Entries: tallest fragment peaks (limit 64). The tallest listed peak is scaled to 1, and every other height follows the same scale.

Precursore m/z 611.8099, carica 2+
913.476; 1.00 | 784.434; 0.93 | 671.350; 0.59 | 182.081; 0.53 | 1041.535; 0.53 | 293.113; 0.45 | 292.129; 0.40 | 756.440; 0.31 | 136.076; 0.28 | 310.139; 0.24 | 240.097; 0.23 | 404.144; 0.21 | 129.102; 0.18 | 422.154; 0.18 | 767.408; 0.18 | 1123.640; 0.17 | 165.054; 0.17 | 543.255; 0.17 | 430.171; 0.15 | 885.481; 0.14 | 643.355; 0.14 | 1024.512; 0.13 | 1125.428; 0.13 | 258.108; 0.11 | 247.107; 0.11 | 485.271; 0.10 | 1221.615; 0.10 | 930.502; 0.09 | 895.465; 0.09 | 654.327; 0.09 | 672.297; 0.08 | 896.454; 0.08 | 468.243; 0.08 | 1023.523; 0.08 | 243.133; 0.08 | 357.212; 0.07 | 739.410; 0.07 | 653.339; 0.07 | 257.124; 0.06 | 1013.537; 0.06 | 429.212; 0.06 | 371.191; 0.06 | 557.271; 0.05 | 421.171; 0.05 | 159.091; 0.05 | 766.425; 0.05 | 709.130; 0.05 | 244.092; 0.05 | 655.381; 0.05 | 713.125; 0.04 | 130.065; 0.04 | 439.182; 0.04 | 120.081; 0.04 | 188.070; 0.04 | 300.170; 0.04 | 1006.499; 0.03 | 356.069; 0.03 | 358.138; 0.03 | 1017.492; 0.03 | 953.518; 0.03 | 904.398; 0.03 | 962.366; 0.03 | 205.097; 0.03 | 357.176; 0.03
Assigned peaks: Y immonium (136.08) | W immonium (159.09) | y1 (182.08) | int(EQ-H2O) (240.10) | int(LE) (243.13) | int(DQ) (244.09) | int(EQ) (258.11) | y2-H2O (292.13) | y2-NH3 (293.11) | int(WL) (300.17) | y2 (310.14) | int(IDQ) (357.18) | b3 (357.21) | int(LEQ) (371.19) | y3-H2O (421.17) | y3-NH3 (422.15) | int(WLE) (429.21) | int(DQW) (430.17) | y3 (439.18) | b4-NH3 (468.24) | b4 (485.27) | int(IDQW) (543.26) | int(QWLE) (557.27) | a5 (643.36) | b5-H2O (653.34) | b5-NH3 (654.33) | b5 (671.35) | a6 (756.44) | b6-H2O (766.43) | b6-NH3 (767.41) | b6 (784.43) | a7 (885.48) | b7-H2O (895.47) | b7-NH3 (896.45) | b7 (913.48) | a8 (1013.54) | b8-H2O (1023.52) | b8-NH3 (1024.51) | b8 (1041.54)
Match: KIDQWLEQY 0.99
Modifications: none; Formula: C57H83N13O17; Theoretical neutral mass: 1221.6030 Da; Error: +1.8 ppm; Share of listed intensity explained: 81%; Cleavages seen: 6 of 8; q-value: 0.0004; Taxon: Homo sapiens; Order not shown by the fragments: K1-D3

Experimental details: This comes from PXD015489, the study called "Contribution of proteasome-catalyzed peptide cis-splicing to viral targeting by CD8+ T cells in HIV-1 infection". The origin of the sample is Homo sapiens. The sample: strain: C8166; material: T cell line cells; treatment: uninfected; extract: HLA class I-bound peptides (W6/32 immunoprecipitation). Enzyme field: none; sample not digested. The instrument used was Orbitrap Fusion Lumos.